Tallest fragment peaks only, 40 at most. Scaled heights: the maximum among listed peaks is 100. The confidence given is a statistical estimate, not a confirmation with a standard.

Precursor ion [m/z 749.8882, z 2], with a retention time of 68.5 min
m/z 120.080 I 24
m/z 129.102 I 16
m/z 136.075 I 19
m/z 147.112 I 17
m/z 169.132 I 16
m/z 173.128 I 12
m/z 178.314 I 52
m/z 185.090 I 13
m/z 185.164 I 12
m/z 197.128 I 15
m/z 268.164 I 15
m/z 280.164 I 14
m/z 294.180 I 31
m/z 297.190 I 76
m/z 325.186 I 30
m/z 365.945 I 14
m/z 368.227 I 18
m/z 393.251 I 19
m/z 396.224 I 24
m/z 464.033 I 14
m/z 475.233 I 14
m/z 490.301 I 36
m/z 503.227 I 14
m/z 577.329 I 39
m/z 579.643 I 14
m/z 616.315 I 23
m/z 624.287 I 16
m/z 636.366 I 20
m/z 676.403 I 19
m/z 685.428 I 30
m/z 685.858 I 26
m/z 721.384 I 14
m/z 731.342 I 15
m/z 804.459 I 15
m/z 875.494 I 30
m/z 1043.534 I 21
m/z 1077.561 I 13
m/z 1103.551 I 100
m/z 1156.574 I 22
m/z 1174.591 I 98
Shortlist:
  GAT[Dehydrated]LAC[Nethylmaleimide]AQVSPVFK | 85%
  none of these | 15%
Modified residues: dehydration on T3 and N-ethylmaleimide on C6
Elemental formula: C68H107N17O19S
Precursor error: -2.1 ppm
Explained intensity: 71%
Backbone bonds with an ion: 12 of 13
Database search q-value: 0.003
Ion assignments: y9 at 1103.55 | y10 at 1174.59 | a4 at 297.19 | y5 at 577.33 | y4 at 490.30 | y2 at 294.18 | y8 at 875.49 | b4 at 325.19 | y12++ at 685.86 | b5 at 396.22 | immonium F at 120.08 | y10-H2O at 1156.57 | y3 at 393.25 | y6 at 676.40 | a5 at 368.23 | y1 at 147.11 | b6 at 624.29 | int. T[Dehydrated]L-CO at 169.13 | y1-H2O at 129.10 | y7 at 804.46 | int. T[Dehydrated]L at 197.13 | int. AT[Dehydrated]L at 268.16 | y13++ at 721.38 | int. SP at 185.09

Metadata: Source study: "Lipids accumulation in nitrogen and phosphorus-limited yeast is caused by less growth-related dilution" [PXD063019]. Species listed for the study: Yarrowia lipolytica and Rhodotorula toruloides. The sample: strain: IFO0880; material: cells; method: label-free data-dependent acquisition, Orbitrap Fusion Lumos. Peptides were produced with trypsin as the protease. MS2 fragmentation method: HCD.